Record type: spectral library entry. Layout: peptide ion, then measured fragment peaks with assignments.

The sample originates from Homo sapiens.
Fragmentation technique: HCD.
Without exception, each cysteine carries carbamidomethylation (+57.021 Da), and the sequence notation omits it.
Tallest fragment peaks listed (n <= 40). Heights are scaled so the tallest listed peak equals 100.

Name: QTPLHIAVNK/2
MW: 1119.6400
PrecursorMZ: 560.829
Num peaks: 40
101.072 17 a1
110.072 43 Imm-H
129.103 100 y1-H2O
130.087 22 y1-NH3
136.076 22
140.071 29
147.113 43 y1
159.113 12
173.128 23
183.149 17
184.108 40
185.092 43
185.165 14
202.118 33 a2
212.104 37 b2-H2O
226.119 19
230.113 40 b2
235.144 12
242.150 14
244.130 13 y2-NH3
244.166 23
251.150 8 internal-LH
261.156 38 y2
348.200 26 internal-PLH
360.223 7 y3
431.262 33 y4
446.274 47 y8++
532.319 19
543.316 28
544.345 21 y5
551.824 26 parent-H2O++
552.317 51 parent-NH3++
631.390 18 internal-PLHIAV
655.452 12
673.365 18 b6-NH3
681.405 27 y6
744.409 26 b7-NH3
745.427 13
843.479 7 b8-NH3
891.540 83 y8
Confidence: firm

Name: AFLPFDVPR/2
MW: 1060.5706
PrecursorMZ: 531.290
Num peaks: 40
120.073 3
120.080 27 Imm-F
129.101 4
136.075 3
175.117 4 y1
191.102 2
191.117 35 a2
197.127 3 internal-VP
215.138 3
217.080 2
217.132 10
219.112 47 b2
226.116 2
231.169 4
233.163 3
253.139 10
255.141 2 y2-NH3
272.170 4 y2
288.117 3
360.155 3 internal-PFD
365.695 45 y6++
371.237 21 y3
390.206 12
422.236 4 y7++
465.956 2
486.263 16 y4
505.233 4
512.231 3
547.304 3
565.842 4
617.291 2
633.330 22 y5
652.299 18
708.980 3
730.384 100 y6
765.384 4
801.471 3
843.465 9 y7
976.622 2
1006.008 2
Confidence: firm

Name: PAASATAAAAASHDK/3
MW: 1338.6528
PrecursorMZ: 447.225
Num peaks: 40
110.072 5 Imm-H
115.087 12 internal-AA-CO
129.102 6 y1-H2O
141.102 12 a2
143.082 16 internal-AA
147.113 17 y1
169.097 12 b2
240.134 10 b3
241.124 6
262.140 5 y2
273.163 9
276.642 18
283.148 10
285.648 7
309.156 5 b4-H2O
313.151 5
314.656 11 y6++
321.166 16
327.166 4 b4
350.175 12 y7++
356.685 6
361.026 8
363.206 16
385.693 6 y8++
398.203 7 b5
399.198 6 y3
399.218 11
429.253 100
481.241 20 b6-H2O
486.231 18 y4
499.251 9 b6
552.278 14 b7-H2O
557.268 33 y5
570.288 21 b7
623.315 5 b8-H2O
628.305 46 y6
641.326 14 b8
699.342 36 y7
770.379 18 y8
841.415 7 y9
Confidence: firm

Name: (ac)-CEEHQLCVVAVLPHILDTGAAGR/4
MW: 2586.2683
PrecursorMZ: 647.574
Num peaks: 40
110.072 29 Imm-H
120.081 22
131.082 19
143.118 21 internal-VA-CO
171.113 34 internal-VA
175.119 12 y1
202.082 24
204.135 12
207.125 12 internal-PH-CO
215.139 16
235.119 58 internal-PH
244.165 12
270.181 24 internal-VVA
292.141 11
348.203 15 internal-LPH
431.238 12 y5
444.309 12
460.305 17
462.316 21
478.317 13
480.336 17
486.190 11
500.184 59 b7++
505.773 30 y10++
532.284 42 y6
554.299 76 y11++
582.809 22
593.362 20
610.841 13 y12++
611.366 50
629.377 100
695.893 19 y14++
755.410 20
760.394 64 y8
873.478 52 y9
982.535 12
999.364 36 b7
1010.535 16 y10
1098.430 17 b8
1107.591 59 y11
Confidence: firm